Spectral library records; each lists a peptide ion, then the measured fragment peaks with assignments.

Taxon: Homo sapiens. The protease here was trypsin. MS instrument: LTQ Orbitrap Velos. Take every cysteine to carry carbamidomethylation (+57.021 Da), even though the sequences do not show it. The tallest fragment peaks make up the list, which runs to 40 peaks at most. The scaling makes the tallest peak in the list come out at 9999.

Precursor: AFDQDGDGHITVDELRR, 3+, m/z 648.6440
136.075;2149  167.092;1604 [int(GH-CO)]  175.119;6694 [y1]  191.118;9999 [a2]  195.087;2097 [int(GH)]
197.127;674  219.112;2622 [b2]  244.092;779 [int(DQ)]  249.160;1365  263.101;2312 [int(FD)]
334.139;732 [b3]  367.136;1661 [int(GDGH)]  444.749;806 [y7 2+]  482.164;733  501.790;666
556.320;1495 [y4-NH3]  565.200;828  569.817;728 [y9 2+]  573.349;3161 [y4]  589.327;673 [y10-H2O 2+]
589.817;675 [y10-NH3 2+]  598.332;9779 [y10 2+]  675.350;627 [y12-H2O 2+]  684.357;4326 [y12 2+]  688.376;706 [y5]
732.386;1404  733.358;1363 [y13-NH3 2+]  741.867;1412 [y13 2+]  788.874;810  797.382;828 [y14-NH3 2+]
797.882;1979  805.895;1992 [y14 2+]  828.458;1709  843.416;2649  863.412;1515 [y15 2+]
871.461;3864 [y7-NH3]  882.487;846  888.486;697 [y7]  984.556;857 [y8-NH3]  985.541;1122
Confidence: 99%

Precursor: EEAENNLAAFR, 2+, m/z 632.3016
102.055;7607 [a1]  120.081;1516 [Imm-F]  129.066;1629  129.103;1176  145.097;3161
147.112;1327  155.081;1488  158.092;2035 [y1-NH3]  167.081;2475  173.092;1921 [int(EA-CO)]
175.119;8432 [y1]  187.071;1531  195.076;2956  201.086;4106 [int(EA)]  213.087;2917
229.094;1905 [int(NN)]  231.097;6576 [a2]  241.081;4538 [b2-H2O]  244.092;1177 [int(EN)]  259.092;4091 [b2]
260.197;1384  279.133;1272  284.124;1406  301.114;1986  305.160;2414 [y2-NH3]
312.118;2490 [b3-H2O]  322.186;3381 [y2]  344.155;1157  372.150;2705  393.223;5815 [y3]
464.261;9999 [y4]  577.345;3925 [y5]  691.388;4043 [y6]  762.326;1130  788.404;1671 [y7-NH3]
805.430;7123 [y7]  917.453;1492 [y8-NH3]  934.470;3291 [y8]  948.399;2433  1005.511;5463 [y9]
Confidence: 99%

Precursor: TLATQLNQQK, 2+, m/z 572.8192
84.045;1076 [Imm-Q-NH3]  84.081;548 [Imm-K-NH3]  86.097;2479 [Imm-L/I]  101.071;2323 [Imm-Q]  129.066;192
129.102;669 [y1-H2O]  130.086;202 [y1-NH3]  142.123;380  143.117;602  145.096;173 [int(AT-CO)]
147.113;441 [y1]  155.082;387 [int(AT-H2O)]  173.092;201 [int(AT)]  175.119;507  187.144;9999 [a2]
212.103;186 [int(TQ-H2O)]  215.139;3305 [b2]  228.134;198 [int(LN)]  230.113;534 [int(TQ)]  240.098;290
243.108;429 [int(NQ)]  257.160;365 [y2-H2O]  258.144;464 [y2-NH3]  283.140;548 [int(ATQ-H2O)]  286.175;442 [b3]
301.151;390 [int(ATQ)]  385.219;483 [y3-H2O]  386.202;587 [y3-NH3]  500.245;326 [y4-NH3]  517.274;945 [y4]
543.234;536  613.328;333 [y5-NH3]  630.355;1088 [y5]  741.390;533 [y6-NH3]  758.413;468 [y6]
859.458;398 [y7]  912.483;168 [y8-H2O]  913.465;182 [y8-NH3]  930.505;837 [y8]  931.496;417
Confidence: 99%

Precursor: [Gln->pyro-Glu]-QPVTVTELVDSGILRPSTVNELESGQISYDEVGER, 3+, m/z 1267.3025
284.160;1307  361.182;1847 [y3]  391.197;9999 [b4-H2O]  409.205;3181 [b4]  460.251;1778 [y4]
462.272;1341  490.265;6576 [b5-H2O]  508.278;2829 [b5]  589.292;5126 [y5]  591.309;2644 [b6-H2O]
609.320;1398 [b6]  704.317;1466 [y6]  720.353;1817 [b7-H2O]  851.455;774 [b8]  867.381;1568 [y7]
954.416;5366 [y8]  1067.503;2042 [y9]  1084.603;676  1183.559;1371  1240.106;693
1252.569;614 [y11]  1339.611;2903 [y12]  1368.185;2641 [y25 2+]  1425.688;612 [y26 2+]  1426.201;2174
1468.673;722 [y13]  1469.682;1703  1475.724;1816  1476.698;663  1532.273;1226
1581.764;798 [y14]  1591.858;3542 [b15]  1596.782;642  1638.302;1363 [y30-NH3 2+]  1646.819;1301 [y30 2+]
1647.311;3757 [y30 2+ isotope]  1648.271;1088  1696.834;696  1825.841;797  2209.017;1485 [y20]
Confidence: 99%

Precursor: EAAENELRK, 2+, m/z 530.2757
84.045;2895 [Imm-E-H2O]  84.081;3254 [Imm-K-NH3]  86.097;2504 [Imm-L/I]  102.055;6313 [a1]  112.087;1334 [Imm-R-NH3]
115.087;1525 [int(AA-CO)]  129.102;3473 [y1-H2O]  130.086;1074 [y1-NH3]  143.081;1426 [int(AA)]  147.112;1570 [y1]
155.081;4449  158.092;2533  162.019;1072  171.113;1022  173.092;8015 [a2]
173.128;1133  175.119;9999  183.076;2572 [b2-H2O]  185.128;2380  201.087;5882 [b2]
226.118;1314  227.175;1019  244.093;1135 [int(EN)]  254.113;1129 [b3-H2O]  256.165;3200
257.160;2078  269.124;1384  287.135;1517  288.201;1519  303.213;1133 [y2]
328.196;1457  385.711;1111 [y6-H2O 2+]  416.299;3305 [y3]  545.342;1234 [y4]  642.354;1569 [y5-NH3]
659.383;5124 [y5]  731.376;1274  770.419;979 [y6-H2O]  788.424;2850 [y6]  859.464;2788 [y7]
Confidence: 99%